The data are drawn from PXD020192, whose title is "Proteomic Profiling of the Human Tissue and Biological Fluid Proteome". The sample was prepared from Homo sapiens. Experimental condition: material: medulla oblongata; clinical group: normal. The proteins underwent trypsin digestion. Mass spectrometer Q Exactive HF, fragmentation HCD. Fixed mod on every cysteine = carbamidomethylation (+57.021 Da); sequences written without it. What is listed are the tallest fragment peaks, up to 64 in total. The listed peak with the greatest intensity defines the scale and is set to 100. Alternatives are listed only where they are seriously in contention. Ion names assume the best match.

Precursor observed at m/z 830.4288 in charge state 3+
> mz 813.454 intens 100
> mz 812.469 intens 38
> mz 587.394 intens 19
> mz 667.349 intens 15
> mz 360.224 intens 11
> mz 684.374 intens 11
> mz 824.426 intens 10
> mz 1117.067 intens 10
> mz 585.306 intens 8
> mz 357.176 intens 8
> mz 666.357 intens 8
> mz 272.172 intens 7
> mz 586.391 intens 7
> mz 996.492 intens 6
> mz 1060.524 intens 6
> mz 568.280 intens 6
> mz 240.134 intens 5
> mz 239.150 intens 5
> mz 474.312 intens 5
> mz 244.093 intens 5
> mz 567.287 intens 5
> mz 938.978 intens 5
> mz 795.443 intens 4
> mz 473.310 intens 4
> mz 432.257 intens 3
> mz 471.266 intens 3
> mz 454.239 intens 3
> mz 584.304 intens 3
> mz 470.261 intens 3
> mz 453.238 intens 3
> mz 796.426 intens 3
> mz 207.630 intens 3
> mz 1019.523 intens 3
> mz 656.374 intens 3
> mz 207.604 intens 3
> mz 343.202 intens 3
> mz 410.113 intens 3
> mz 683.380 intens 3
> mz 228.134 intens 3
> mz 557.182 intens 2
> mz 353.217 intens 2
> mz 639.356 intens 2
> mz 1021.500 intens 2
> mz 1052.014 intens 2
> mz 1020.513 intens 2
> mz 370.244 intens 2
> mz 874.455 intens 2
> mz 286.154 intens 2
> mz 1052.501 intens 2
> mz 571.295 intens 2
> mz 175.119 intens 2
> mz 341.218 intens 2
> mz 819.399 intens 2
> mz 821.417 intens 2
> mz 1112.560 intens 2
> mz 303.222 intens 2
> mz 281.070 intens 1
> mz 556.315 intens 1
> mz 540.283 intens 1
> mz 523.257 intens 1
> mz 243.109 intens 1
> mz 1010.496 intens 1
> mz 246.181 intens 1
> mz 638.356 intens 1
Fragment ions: y1 +R 175.119, y7 821.417, y9 +AE 1021.500, y15++ 874.455, y16++ +E 938.978, y17++ +D 996.492, y18++ +Q 1060.524, y19++ +L 1117.067, b3 +QKL 370.244, y18-NH3++ 1052.014, b2-H2O 239.150, b2-NH3 240.134, b3-NH3 353.217, prec-H2O+++ 824.426
Peptide call: QKLQDETNLRLEAENNLAAYR
Match confidence: very likely
Mods: none | Precursor error: -1.0 ppm | Bonds covered: 8 of 20 | Protein match: Glial fibrillary acidic protein (GFAP, P14136) | Observed mass: 2488.265 Da | Residues whose order the peaks leave open: Q1-K2, T7-E12, A13-E14, N15-Y20